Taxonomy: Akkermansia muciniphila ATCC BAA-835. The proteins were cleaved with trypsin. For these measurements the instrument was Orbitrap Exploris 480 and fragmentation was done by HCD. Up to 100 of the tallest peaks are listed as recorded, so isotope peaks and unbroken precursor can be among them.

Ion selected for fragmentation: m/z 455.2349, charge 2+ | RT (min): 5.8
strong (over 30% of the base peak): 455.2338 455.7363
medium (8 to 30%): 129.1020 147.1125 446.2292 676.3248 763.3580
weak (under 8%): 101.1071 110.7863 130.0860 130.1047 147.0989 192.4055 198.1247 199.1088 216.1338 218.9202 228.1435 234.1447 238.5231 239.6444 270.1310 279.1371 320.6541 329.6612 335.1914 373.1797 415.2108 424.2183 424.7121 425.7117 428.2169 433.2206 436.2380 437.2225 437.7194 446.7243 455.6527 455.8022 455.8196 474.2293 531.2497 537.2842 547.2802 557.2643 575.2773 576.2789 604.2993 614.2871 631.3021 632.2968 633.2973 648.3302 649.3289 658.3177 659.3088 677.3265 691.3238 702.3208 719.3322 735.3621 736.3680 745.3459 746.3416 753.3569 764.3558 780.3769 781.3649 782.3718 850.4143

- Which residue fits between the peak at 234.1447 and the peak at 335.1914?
  Spacing 101.0467 -> threonine (T), residue mass 101.0477.

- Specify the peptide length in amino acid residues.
  It has 8 residues.

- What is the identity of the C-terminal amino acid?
  Residue: lysine (K).

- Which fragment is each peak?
  101.11 -> K immonium | 129.10 -> y1-18 | 130.09 -> y1-17 | 130.10 -> y1-18+i | 147.11 -> y1 | 216.13 -> y2-18 | 234.14 -> y2 | 279.14 -> b5-18(2+) | 329.66 -> b6-18(2+) | 335.19 -> y3 | 373.18 -> b3 | 436.24 -> y4 | 446.23 -> precursor-18(2+) | 446.72 -> precursor-17(2+) | 455.23 -> precursor(2+) | 455.74 -> precursor(2+)+i | 474.23 -> b4 | 537.28 -> y5 | 547.28 -> a5 | 557.26 -> b5-18 | 575.28 -> b5 | 576.28 -> b5+i | 648.33 -> a6 | 649.33 -> a6+i | 658.32 -> b6-18 | 676.32 -> b6 | 677.33 -> b6+i | 735.36 -> a7 | 736.37 -> a7+i | 745.35 -> b7-18 | 753.36 -> y7 | 763.36 -> b7 | 764.36 -> b7+i

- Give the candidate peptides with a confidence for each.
  RSETTTSK
Estimated confidence: secure

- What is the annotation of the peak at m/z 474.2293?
  m/z: 474.2293 | Ion: b4 | Description: the first 4 residues (RSET), charge 1+